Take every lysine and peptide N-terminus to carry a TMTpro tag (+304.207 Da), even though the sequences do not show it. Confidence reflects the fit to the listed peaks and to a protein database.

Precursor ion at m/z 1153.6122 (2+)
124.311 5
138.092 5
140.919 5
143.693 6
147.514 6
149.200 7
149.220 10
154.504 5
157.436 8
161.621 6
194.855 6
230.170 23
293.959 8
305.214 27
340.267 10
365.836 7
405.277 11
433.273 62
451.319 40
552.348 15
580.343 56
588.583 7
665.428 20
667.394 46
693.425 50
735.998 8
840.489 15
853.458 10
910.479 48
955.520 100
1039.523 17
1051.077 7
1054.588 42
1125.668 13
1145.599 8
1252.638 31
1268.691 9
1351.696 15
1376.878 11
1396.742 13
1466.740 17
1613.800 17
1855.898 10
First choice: QFIFDVVNEGGESEK (99%)
Mass error: +0.5 ppm | Matched intensity: 79% | Bonds covered: 11 of 14 | From protein: Ryanodine receptor 1 (Ryr1, E9PZQ0) | Protein's organism: Mus musculus | Residues whose order the peaks leave open: V7-N8, G11-E12, S13-E14
Fragment matches: 305.214 = tag ion; 405.277 = a_1; 433.273 = b_1; 451.319 = y_1; 552.348 = a_2; 580.343 = b_2; 665.428 = a_3; 667.394 = y_3; 693.425 = b_3; 840.489 = b_4; 853.458 = y_5; 910.479 = y_6; 955.520 = b_5; 1039.523 = y_7; 1054.588 = b_6; 1252.638 = y_9; 1351.696 = y_10; 1396.742 = b_9; 1466.740 = y_11; 1613.800 = y_12; 1855.898 = b_14

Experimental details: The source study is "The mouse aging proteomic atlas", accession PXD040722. Species of origin: Mus musculus. Experimental condition: strain: C57BL/6J; genotype: wild type; mixed in run: ages 6, 15, 24 and 30 months. Proteins were cut into peptides with trypsin. Spectra were acquired on Orbitrap Fusion Lumos.